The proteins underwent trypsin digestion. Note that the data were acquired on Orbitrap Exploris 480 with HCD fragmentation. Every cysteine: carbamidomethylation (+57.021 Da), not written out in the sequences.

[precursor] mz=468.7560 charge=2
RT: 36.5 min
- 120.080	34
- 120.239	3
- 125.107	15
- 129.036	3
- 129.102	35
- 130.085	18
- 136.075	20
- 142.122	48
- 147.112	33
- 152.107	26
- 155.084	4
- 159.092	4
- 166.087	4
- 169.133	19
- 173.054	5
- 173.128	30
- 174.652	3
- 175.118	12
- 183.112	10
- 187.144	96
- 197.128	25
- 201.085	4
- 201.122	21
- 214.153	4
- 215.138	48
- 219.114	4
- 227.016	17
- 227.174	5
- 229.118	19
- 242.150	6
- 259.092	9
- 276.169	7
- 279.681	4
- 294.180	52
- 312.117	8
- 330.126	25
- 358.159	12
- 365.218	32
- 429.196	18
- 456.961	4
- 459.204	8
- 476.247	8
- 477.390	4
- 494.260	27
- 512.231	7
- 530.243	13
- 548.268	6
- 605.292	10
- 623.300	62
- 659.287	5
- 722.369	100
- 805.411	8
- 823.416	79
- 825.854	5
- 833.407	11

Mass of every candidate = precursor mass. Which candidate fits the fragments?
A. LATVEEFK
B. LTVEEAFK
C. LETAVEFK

B, which is LTVEEAFK.

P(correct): 0.99
Fragment assignments:
722.369,y6
187.144,a2
823.416,y7
623.300,y5
294.180,y2
215.138,b2
129.102,y1-H2O
120.080,imm(F)
147.112,y1
365.218,y3
173.128,TV-CO internal
494.260,y4
197.128,b2-H2O
330.126,EEA internal
201.122,TV internal
229.118,VE internal
429.196,VEEA internal
130.085,y1-NH3
358.159,VEE internal
183.112,TV-H2O internal
605.292,y5-H2O
259.092,EE internal
459.204,TVEE internal
805.411,y7-H2O
312.117,EEA-H2O internal
476.247,y4-H2O
276.169,y2-H2O
201.085,EA internal